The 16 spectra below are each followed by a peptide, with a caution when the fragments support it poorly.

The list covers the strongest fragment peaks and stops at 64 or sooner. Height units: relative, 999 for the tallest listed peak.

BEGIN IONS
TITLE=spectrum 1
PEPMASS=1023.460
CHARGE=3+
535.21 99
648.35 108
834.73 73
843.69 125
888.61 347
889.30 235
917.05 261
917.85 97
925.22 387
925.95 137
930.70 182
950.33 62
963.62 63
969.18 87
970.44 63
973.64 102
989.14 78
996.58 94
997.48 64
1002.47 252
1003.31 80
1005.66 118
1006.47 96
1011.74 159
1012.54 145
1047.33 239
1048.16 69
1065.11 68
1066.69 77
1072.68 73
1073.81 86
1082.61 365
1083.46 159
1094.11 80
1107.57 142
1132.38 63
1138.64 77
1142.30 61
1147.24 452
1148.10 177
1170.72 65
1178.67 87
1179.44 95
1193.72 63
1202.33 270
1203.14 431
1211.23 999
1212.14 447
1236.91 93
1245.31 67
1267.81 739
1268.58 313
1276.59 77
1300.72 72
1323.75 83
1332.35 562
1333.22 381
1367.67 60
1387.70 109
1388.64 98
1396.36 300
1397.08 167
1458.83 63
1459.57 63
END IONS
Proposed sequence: YNQEIQEAMIFENHYTQYTM[+15.9949]ETLR
Assignment confidence: moderate, 80%
Lower-ranked matches: YNQEIQEAM[+15.9949]IFENHYTQYTMETLR [very low, 20%]
The site of the modification is ambiguous.
Protein's organism: Magallana gigas
Marked peaks (best match): 1211.23 [y19^2], 1267.81 [y20^2], 1332.35 [y21^2], 1147.24 [y18^2], 925.22 [y14^2], 1082.61 [y17^2], 888.61 [y21^3], 1396.36 [y22^2], 1047.33 [y16^2], 1107.57 [b9], 648.35 [b5], 535.21 [b4], 969.18 [y23^3], 1458.83 [y11], 1193.72 [b19-H2O^2], 1367.67 [b11]

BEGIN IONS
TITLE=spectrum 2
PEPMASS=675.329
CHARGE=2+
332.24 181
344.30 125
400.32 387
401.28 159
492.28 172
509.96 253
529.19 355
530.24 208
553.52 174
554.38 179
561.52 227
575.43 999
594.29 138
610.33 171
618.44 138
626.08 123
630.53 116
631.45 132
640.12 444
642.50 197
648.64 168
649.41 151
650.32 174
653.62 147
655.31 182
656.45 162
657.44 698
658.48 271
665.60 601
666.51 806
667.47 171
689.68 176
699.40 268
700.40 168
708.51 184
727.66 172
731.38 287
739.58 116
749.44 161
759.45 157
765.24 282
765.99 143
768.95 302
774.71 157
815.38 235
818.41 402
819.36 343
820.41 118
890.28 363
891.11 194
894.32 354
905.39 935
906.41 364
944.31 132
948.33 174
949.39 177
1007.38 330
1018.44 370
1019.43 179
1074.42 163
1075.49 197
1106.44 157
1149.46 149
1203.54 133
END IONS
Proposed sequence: SLMLSSHNFGEK
Assignment confidence: very high, 99%
Explained intensity: 33%; Protein's organism: Magallana gigas; Order taken from the database: S1-L2, N8-G10
Marked peaks: 575.43 [y10^2], 905.39 [y8], 666.51 [p-H2O^2], 818.41 [y7], 1018.44 [y9], 906.41 [y8 isotope], 731.38 [y6], 509.96 [y9^2], 332.24 [b3], 1019.43 [y9 isotope], 1074.42 [b10], 1149.46 [y10], 594.29 [y5], 1203.54 [b11]

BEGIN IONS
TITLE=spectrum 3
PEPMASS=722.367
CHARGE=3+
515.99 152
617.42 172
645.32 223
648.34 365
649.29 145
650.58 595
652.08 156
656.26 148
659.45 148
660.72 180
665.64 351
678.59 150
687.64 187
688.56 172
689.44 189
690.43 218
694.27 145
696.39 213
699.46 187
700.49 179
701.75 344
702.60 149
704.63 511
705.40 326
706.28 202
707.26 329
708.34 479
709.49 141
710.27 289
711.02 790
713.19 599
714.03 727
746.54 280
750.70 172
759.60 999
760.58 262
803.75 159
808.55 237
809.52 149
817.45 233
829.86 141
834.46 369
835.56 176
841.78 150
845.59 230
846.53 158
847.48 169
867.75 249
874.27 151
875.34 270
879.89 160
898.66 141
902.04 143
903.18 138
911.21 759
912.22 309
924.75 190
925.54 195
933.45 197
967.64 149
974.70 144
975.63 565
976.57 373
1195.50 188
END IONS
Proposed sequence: TDKSTDPNTFNVVEWVGKK
Assignment confidence: high, 90%
Explained intensity: 27%; Order taken from the database: T1-D2, T5-D6, N8-V12, W15-K19
Marked peaks: 759.60 [y13^2], 711.02 [y12^2], 911.21 [y16^2], 650.58 [y17^3], 648.34 [b6], 746.54 [y6], 867.75 [y15^2], 845.59 [y7], 617.42 [y5], 846.53 [y7 isotope], 649.29 [b6 isotope]

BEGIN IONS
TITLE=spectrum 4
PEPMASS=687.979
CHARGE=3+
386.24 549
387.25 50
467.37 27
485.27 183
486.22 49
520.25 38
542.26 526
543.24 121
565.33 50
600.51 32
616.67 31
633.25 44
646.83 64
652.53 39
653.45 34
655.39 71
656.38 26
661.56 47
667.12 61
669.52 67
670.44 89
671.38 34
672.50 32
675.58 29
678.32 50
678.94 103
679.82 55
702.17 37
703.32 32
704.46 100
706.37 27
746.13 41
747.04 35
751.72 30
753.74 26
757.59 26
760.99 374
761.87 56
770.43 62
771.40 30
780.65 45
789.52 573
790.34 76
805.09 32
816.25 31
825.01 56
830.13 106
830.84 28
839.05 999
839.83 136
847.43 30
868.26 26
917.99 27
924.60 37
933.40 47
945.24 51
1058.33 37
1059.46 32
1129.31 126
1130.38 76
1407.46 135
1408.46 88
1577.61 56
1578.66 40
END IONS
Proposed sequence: YYDEMNELAYDLGVPNR
Assignment confidence: very high, 99%
Explained intensity: 75%; Order taken from the database: Y1-M5, P15-R17
Marked peaks: 839.05 [b14^2], 789.52 [b13^2], 386.24 [y3], 542.26 [y5], 760.99 [b12^2], 485.27 [y4], 1407.46 [b11], 1129.31 [b9], 543.24 [y5 isotope], 830.13 [b14-H2O^2], 704.46 [b11^2], 1408.46 [b11 isotope], 1130.38 [b9 isotope], 655.39 [y6], 646.83 [b10^2], 770.43 [y7], 1577.61 [b13], 945.24 [b7], 565.33 [b9^2], 387.25 [y3 isotope], 486.22 [y4 isotope], 933.40 [y8], 1578.66 [b13 isotope], 1058.33 [b8], 702.17 [b5], 1059.46 [b8 isotope], 816.25 [b6], 771.40 [y7 isotope], 656.38 [y6 isotope]

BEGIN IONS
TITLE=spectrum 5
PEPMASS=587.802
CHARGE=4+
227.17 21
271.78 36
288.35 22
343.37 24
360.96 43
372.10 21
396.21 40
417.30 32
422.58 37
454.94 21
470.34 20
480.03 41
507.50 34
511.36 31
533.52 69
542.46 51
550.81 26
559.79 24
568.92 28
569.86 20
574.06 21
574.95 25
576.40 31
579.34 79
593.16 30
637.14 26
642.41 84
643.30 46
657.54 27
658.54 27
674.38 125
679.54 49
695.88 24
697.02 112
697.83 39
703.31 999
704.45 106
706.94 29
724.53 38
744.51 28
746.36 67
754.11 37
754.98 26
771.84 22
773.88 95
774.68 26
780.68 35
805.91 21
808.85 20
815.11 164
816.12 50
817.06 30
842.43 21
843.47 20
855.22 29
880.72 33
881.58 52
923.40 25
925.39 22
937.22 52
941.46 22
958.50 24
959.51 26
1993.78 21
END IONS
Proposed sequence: LKPHLMSEEVPEDWDAKPVK
Assignment confidence: very high, 99%
Explained intensity: 52%; Order taken from the database: L1-K2, P3-H4, S7-E8, V10-E12, D13-W14, A16-K17, P18-K20
Marked peaks: 703.31 [y18^3], 815.11 [y14^2], 697.02 [y18-H2O^3], 642.41 [y11^2], 533.52 [b9^2], 937.22 [y16^2], 542.46 [y5], 360.96 [b6^2], 271.78 [y5^2], 880.72 [y15^2], 706.94 [y12^2], 744.51 [b13-H2O^2], 657.54 [y6], 958.50 [y8], 695.88 [b12^2], 343.37 [y3], 941.46 [y8-NH3], 805.91 [y14-H2O^2]

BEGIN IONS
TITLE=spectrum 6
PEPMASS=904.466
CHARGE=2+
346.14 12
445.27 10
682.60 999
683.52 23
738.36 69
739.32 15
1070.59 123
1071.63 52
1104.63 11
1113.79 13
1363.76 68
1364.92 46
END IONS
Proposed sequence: DDDVPPVPLNWLNVSK
Assignment confidence: low, 60%
Marked peaks: 682.60 [y12^2], 1070.59 [y9], 738.36 [b7], 1363.76 [y12], 1071.63 [y9 isotope], 1364.92 [y12 isotope], 739.32 [b7 isotope], 346.14 [b3], 445.27 [b4]

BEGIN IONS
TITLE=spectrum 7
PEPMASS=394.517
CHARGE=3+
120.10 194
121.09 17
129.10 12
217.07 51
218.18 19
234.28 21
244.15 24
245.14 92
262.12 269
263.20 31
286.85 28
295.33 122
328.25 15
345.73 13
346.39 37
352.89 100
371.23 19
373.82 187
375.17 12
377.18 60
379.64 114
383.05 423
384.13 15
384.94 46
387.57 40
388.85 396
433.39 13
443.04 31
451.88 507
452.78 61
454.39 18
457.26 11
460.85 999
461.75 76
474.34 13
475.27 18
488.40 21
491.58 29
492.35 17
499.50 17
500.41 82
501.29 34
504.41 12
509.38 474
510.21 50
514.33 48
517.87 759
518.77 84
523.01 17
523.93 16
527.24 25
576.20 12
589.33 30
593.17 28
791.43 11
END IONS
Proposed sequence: FNESDNEKAK
Assignment confidence: high, 90%
Explained intensity: 61%; Order taken from the database: E3-S4, N6-E7, K8-K10
Marked peaks: 460.85 [y8^2], 517.87 [y9^2], 451.88 [y8-H2O^2], 388.85 [p-H2O^3], 262.12 [b2], 120.10 [imm. F], 295.33 [y5^2], 352.89 [y6^2], 245.14 [b2-NH3], 346.39 [y3], 589.33 [y5], 593.17 [b5], 244.15 [b2-H2O]

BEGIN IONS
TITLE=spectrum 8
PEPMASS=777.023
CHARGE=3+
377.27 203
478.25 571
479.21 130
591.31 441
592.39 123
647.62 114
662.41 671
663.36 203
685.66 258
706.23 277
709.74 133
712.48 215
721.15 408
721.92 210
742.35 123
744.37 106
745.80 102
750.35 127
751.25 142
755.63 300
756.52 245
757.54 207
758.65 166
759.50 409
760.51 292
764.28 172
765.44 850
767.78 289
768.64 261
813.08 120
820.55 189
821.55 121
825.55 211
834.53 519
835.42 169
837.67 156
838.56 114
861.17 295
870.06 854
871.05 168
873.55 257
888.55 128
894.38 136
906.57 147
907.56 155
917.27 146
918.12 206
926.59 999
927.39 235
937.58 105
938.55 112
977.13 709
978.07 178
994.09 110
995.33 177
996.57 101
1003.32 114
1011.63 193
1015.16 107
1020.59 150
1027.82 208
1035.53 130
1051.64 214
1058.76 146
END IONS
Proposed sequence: NLSM[+15.9949]KDDDETEM[+15.9949]IIALTSDR
Assignment confidence: very high, 99%
Explained intensity: 43%; Order taken from the database: N1-L2, S3-D6, D8-E11, D19-R20
Marked peaks: 926.59 [b16^2], 870.06 [b15^2], 977.13 [b17^2], 662.41 [y6], 478.25 [y4], 834.53 [b14^2], 591.31 [y5], 721.15 [b12^2], 755.63 [y13^2], 1051.64 [y18^2], 663.36 [y6 isotope], 377.27 [y3], 1020.59 [b18^2], 479.21 [y4 isotope], 1035.53 [y9], 888.55 [y8], 592.39 [y5 isotope], 813.08 [y14^2]

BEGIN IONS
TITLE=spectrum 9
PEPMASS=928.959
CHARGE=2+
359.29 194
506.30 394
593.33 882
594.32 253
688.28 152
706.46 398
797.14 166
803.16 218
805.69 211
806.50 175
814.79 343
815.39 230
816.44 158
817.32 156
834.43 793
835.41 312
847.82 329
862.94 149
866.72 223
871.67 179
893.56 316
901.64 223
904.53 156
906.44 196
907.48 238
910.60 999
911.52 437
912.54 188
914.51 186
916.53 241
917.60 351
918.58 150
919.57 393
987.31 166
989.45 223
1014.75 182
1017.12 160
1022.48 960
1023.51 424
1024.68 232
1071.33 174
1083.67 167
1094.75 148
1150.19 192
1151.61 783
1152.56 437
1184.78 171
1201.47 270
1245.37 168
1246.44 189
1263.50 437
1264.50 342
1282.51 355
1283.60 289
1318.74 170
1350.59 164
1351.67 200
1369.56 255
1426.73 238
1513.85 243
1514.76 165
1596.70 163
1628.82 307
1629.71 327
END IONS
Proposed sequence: NIDSGSMESTQISFVLK picked at isotope +1
Assignment confidence: high, 90%
Explained intensity: 57%; Order taken from the database: S9-T10, L16-K17
Marked peaks: 1022.48 [y9], 593.33 [y5], 834.43 [y7], 1151.61 [y10], 1152.56 [y10 isotope], 1263.50 [b12], 1023.51 [y9 isotope], 706.46 [y6], 506.30 [y4], 919.57 [p-H2O^2], 1282.51 [y11], 814.79 [y15^2], 1264.50 [b12 isotope], 1629.71 [y15 isotope], 835.41 [y7 isotope], 1628.82 [y15], 1283.60 [y11 isotope], 1369.56 [y12], 594.32 [y5 isotope], 1513.85 [y14], 1426.73 [y13], 1351.67 [y12-H2O], 359.29 [y3], 1246.44 [b12-NH3], 871.67 [y16^2], 1245.37 [b12-H2O], 1514.76 [y14 isotope], 1350.59 [b13], 1596.70 [b15], 688.28 [b7-NH3]

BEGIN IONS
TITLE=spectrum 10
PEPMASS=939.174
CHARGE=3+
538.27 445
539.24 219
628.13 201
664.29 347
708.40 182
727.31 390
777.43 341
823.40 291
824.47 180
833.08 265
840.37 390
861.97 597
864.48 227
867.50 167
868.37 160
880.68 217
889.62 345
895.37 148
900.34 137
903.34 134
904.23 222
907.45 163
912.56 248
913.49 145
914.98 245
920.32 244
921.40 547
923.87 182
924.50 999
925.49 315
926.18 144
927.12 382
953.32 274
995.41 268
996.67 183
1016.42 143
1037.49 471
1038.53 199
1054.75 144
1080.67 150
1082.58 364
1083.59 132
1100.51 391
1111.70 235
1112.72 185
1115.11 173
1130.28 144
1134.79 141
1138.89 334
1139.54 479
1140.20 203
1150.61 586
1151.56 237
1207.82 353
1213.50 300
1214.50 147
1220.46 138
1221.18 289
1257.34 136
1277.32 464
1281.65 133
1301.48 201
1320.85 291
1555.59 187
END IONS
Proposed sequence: unassigned

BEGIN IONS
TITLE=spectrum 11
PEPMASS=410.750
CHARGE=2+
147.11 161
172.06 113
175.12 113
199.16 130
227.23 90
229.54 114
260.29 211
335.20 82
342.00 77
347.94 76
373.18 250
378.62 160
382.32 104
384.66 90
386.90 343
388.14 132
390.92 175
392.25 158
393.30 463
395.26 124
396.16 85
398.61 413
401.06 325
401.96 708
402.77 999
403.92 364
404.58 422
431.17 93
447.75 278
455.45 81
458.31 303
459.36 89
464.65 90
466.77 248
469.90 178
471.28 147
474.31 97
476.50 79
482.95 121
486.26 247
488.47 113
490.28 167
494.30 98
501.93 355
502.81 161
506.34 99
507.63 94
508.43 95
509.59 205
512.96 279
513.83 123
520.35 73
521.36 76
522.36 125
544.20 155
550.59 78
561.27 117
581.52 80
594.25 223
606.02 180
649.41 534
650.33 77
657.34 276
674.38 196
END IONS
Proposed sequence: GNYLLIK
Assignment confidence: high, 90%
Explained intensity: 27%; Order taken from the database: none
Marked peaks: 401.96 [p-H2O^2], 649.41 [y5], 657.34 [b6-NH3], 373.18 [y3], 486.26 [y4], 260.29 [y2], 674.38 [b6], 147.11 [y1], 544.20 [b5-NH3], 561.27 [b5], 172.06 [b2], 382.32 [y6^2], 431.17 [b4-NH3], 335.20 [b3], 650.33 [y5 isotope]

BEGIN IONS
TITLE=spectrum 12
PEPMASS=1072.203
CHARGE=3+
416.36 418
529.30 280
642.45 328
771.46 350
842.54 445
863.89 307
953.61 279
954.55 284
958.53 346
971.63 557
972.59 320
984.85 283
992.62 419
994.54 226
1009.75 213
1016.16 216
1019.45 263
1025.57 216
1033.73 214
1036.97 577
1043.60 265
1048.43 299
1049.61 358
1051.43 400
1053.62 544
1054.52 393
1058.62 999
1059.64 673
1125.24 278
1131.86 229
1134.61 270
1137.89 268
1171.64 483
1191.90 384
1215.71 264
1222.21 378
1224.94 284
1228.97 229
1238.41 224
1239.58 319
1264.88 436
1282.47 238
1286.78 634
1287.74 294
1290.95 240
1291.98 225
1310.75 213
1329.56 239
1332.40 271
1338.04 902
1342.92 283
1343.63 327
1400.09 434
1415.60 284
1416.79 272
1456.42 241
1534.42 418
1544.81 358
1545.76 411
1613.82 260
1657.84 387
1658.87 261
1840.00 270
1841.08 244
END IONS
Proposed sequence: none found

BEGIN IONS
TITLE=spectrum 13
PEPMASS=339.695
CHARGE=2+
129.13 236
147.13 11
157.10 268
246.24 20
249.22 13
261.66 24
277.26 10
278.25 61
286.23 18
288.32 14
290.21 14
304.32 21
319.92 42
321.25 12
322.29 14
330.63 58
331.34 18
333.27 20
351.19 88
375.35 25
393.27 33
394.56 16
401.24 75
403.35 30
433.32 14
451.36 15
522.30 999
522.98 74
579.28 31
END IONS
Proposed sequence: not identified

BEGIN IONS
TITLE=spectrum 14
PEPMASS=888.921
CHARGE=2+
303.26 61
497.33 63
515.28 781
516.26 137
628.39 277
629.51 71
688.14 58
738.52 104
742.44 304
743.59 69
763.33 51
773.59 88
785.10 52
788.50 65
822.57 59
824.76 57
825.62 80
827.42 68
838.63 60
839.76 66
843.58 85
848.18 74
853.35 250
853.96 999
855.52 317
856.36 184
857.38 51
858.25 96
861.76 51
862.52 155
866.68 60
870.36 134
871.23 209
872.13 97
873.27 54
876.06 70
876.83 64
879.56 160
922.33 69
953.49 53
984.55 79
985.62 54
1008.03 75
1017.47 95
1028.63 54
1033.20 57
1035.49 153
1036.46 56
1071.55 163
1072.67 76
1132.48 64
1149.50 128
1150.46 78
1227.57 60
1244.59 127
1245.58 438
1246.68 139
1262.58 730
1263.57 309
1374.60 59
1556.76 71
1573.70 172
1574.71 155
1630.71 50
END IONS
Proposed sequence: unknown

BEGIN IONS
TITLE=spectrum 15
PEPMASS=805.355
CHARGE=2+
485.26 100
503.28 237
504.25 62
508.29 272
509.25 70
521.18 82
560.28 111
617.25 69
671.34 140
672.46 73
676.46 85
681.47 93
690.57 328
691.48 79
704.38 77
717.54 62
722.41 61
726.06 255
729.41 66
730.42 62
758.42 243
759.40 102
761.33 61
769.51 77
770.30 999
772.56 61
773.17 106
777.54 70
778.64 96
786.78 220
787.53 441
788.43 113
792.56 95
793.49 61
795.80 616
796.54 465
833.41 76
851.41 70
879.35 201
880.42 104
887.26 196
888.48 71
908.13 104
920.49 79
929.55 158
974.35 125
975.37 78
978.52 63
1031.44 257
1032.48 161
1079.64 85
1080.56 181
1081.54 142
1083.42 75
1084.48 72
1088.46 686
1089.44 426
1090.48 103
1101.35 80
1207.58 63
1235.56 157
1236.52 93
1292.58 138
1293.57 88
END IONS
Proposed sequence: unassigned

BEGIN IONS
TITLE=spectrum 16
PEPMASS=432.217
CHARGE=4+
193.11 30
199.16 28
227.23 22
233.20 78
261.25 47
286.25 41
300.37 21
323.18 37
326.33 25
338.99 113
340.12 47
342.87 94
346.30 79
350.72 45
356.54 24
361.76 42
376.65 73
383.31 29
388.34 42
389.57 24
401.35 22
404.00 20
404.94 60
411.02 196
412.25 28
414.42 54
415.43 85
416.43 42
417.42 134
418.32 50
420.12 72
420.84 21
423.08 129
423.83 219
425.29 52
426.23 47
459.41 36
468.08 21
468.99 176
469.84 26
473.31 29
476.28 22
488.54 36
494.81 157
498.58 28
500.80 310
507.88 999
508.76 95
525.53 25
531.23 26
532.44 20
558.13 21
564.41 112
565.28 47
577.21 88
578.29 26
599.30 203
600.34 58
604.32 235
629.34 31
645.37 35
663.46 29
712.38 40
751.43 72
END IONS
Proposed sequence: none found

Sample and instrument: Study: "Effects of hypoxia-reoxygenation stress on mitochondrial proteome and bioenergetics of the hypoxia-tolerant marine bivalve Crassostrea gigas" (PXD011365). Taxon: Magallana gigas. Peptides were generated by digestion with trypsin. MS2 resolution: low (0.5 m/z tolerance).